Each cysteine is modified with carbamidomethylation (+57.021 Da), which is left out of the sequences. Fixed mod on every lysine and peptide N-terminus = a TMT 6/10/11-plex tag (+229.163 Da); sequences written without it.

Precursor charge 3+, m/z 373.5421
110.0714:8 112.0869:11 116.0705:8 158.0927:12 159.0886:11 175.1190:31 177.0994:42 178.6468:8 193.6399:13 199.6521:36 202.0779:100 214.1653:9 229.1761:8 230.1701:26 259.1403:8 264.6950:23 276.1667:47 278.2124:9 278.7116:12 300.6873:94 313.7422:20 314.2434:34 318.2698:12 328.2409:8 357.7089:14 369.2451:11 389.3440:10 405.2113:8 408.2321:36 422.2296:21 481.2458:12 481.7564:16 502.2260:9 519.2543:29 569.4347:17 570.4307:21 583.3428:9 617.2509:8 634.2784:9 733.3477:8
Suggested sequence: RVDNETR
P(correct): 0.99
Chemical formula: C42[13C]4H80N15[15N]O16 | Theoretical neutral mass: 1117.6043 Da | Precursor error: +0.2 ppm | Matched intensity: 43% | Cleavages seen: 6 of 6 | Order not fixed by the main ion series: none
Labelled peaks:
b_3 2+	300.69
y_2	276.17
y_1	175.12
y_4	519.25
whole tag	230.17
b_5 2+	422.23
b_4 2+	357.71
b_1 2+	193.64
y_1-NH3	158.09
immonium R-NH3	112.09
y_4-NH3	502.23
b_3-NH3	583.34
y_5	634.28
y_6	733.35
y_5-NH3	617.25
y_2-NH3	259.14
y_3	405.21

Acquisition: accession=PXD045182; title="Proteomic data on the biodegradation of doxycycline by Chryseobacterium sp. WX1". Organism of origin: Chryseobacterium sp. P567. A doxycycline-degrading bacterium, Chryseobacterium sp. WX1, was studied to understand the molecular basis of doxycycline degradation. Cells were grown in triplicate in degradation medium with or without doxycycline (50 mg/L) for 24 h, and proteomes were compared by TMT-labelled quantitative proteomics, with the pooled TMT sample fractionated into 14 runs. Recorded for this sample: strain: WX1; material: cells; time: 24 h; medium: doxycycline degradation medium. Enzyme: trypsin. MS/MS on Orbitrap Exploris 480, fragmentation by HCD.